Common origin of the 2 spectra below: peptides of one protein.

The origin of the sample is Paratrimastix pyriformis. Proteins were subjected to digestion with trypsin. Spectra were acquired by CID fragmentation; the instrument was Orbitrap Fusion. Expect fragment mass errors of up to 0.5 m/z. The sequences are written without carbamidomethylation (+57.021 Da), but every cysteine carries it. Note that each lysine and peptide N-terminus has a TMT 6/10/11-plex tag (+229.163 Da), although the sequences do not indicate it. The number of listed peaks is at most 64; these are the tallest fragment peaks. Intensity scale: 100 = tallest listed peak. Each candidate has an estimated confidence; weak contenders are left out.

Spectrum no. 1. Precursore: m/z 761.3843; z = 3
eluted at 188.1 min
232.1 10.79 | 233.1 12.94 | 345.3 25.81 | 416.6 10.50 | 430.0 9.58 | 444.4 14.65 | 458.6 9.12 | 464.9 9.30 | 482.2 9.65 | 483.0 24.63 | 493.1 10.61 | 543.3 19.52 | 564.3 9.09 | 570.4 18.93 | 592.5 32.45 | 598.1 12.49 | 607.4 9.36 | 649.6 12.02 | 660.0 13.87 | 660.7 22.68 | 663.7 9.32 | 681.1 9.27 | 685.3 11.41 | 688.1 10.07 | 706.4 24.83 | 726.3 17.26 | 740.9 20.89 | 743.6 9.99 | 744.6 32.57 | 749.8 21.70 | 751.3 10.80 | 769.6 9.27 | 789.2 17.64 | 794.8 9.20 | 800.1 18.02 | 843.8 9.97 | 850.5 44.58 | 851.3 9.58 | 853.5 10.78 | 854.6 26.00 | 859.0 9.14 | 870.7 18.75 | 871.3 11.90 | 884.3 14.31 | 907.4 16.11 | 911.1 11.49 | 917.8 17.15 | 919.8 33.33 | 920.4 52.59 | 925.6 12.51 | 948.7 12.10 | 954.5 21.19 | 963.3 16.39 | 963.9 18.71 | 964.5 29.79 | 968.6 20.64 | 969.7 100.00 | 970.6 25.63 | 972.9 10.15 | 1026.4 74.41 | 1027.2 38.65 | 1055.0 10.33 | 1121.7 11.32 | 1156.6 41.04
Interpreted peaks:
232.1: y2
345.3: y3
444.4: y4
543.3: y5
592.5: b9^2+
660.7: y11^2+
706.4: y6 or b11-18^2+
789.2: b12^2+
850.5: b6
851.3: b6 13C
853.5: y7
870.7: b13^2+
911.1: b14-18^2+
919.8: b14^2+
968.6: y8
969.7: b15^2+
1026.4: b16^2+
1156.6: y10
ID: YDPSTGIYGMDFYVVLGR (99%)

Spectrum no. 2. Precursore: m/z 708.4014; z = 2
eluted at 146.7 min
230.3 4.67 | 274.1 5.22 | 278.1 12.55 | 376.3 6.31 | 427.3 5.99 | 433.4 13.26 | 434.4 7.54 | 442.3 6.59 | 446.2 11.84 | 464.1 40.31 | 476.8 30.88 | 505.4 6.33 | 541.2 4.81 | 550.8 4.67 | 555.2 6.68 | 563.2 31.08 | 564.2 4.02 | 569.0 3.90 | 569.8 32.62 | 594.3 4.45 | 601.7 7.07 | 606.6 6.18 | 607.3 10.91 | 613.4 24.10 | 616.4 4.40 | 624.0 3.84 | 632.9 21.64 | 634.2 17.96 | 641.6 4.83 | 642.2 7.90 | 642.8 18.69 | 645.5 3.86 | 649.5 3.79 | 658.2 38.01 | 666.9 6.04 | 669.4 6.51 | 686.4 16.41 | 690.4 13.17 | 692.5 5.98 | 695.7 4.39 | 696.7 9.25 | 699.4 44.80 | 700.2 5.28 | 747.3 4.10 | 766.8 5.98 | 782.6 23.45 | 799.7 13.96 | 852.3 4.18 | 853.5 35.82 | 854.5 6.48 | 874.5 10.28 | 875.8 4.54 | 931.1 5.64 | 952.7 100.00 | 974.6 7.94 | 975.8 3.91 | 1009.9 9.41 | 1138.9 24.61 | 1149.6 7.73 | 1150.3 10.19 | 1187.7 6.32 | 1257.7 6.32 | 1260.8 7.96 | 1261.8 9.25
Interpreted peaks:
278.1: y3
442.3: b2
446.2: y5-18
464.1: y5
563.2: y6
564.2: y6 13C
616.4: y7-18
634.2: y7
641.6: a4
669.4: b4
699.4: prec-18^2+
747.3: y8
782.6: b5
853.5: b6
854.5: b6 13C
952.7: b7
974.6: y10
975.8: y10 13C
1009.9: b8
1138.9: b9
ID: LVLNIAVGESGD (99%)

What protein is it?
60S ribosomal protein L11 (PAPYR_9402, A0ABQ8UFL0).

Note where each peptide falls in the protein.
LVLNIAVGESGD (60-71), YDPSTGIYGMDFYVVLGR (159-176).

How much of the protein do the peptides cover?
The coverage comes to 30 of 489 residues, or 6%.